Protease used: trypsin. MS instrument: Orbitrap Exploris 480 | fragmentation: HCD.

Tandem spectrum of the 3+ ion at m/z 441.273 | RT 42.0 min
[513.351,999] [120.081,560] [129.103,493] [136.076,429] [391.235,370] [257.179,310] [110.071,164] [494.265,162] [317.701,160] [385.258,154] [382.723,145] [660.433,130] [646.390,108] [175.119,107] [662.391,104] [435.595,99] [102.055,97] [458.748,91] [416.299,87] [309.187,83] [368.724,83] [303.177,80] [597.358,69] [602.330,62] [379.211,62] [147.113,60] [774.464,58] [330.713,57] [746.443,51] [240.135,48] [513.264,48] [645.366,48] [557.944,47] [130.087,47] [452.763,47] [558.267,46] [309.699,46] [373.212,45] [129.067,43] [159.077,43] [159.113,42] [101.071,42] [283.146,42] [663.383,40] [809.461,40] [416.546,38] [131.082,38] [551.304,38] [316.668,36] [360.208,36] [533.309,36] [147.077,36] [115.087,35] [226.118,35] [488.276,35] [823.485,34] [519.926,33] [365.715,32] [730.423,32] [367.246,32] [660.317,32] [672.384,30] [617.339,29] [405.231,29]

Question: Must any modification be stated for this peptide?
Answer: None.

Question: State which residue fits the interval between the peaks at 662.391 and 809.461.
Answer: Gap of 147.070 observed, consistent with residue mass 147.068 for phenylalanine (F).

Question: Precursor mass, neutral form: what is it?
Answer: (m/z − 1.00728) × 3 = 1320.797 Da.

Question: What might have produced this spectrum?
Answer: KKELYFPLRK
Certainty: near certain, 99%
Also possible: none in contention

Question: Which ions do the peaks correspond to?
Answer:
- imm(E), 102.055
- imm(F), 120.081
- b2++, 129.103
- y1-NH3, 130.087
- imm(Y), 136.076
- y1, 147.113
- y4++, 257.179
- y5++, 330.713
- internal PLR, 367.246
- b6++, 405.231
- y3, 416.299
- prec-NH3+++, 435.595
- y4, 513.351
- y8++, 533.309
- y9++, 597.358
- b5-NH3, 645.366
- b5, 662.391
- b6, 809.461
- y6, 823.485

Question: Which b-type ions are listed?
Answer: b2, b5 and b6.

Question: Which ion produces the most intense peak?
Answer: m/z 513.351, ion y4, the last 4 residues (PLRK), charge 1+.